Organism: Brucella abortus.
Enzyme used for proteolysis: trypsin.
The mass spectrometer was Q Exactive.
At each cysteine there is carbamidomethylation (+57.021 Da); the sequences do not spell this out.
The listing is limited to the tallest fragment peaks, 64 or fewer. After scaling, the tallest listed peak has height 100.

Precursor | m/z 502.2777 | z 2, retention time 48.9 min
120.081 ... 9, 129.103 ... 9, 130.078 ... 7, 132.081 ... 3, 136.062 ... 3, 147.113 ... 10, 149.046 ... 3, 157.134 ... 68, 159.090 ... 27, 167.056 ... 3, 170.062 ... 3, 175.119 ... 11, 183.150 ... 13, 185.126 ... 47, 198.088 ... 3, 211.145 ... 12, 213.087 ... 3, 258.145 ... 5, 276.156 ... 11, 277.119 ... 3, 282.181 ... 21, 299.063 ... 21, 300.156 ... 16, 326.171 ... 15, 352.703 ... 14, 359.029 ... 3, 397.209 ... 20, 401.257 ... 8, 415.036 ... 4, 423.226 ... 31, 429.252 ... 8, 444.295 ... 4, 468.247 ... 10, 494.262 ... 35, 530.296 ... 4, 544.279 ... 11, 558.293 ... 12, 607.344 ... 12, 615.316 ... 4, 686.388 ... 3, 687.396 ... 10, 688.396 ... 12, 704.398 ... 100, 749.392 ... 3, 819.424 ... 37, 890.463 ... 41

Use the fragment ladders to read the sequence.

With a charge of 2+, the precursor at m/z 502.2777 amounts to 1002.541 Da as a neutral molecule.

y series (read from the C-terminus; start 19.018, water plus a proton):
y1 147.113: +128.095 = K
y2 276.156: +129.043 = E
y3 423.226: +147.070 = F
y4 494.262: +71.036 = A
y5 607.344: +113.082 = L/I
y6 704.398: +97.054 = P
y7 819.424: +115.026 = D
y8 890.463: +71.039 = A
From the last y ion to the intact peptide (MH+): 113.09 = L/I

b series (read from the N-terminus; start 1.007, a proton):
b2 185.126: +184.119 = a gap (could be A + L/I, in either order)
b3 300.156: +115.030 = D
b4 397.209: +97.053 = P

Assigned peptide IADPLAFEK, theoretical mass 1002.539 Da. The masses do not tell L from I, so that choice is not read from the ladders.

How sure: 99%
Peak annotations: 120.081 imm. F; 129.103 y1-H2O; 147.113 y1; 157.134 a2; 183.150 internal-PL-CO; 185.126 b2; 211.145 internal-PL; 213.087 internal-DP; 258.145 y2-H2O; 276.156 y2; 277.119 internal-FE; 282.181 internal-PLA; 300.156 b3; 326.171 internal-DPL; 352.703 y6 2+; 397.209 b4; 423.226 y3; 429.252 internal-PLAF; 494.262 y4; 558.293 internal-PLAFE; 607.344 y5; 686.388 y6-H2O; 704.398 y6; 819.424 y7; 890.463 y8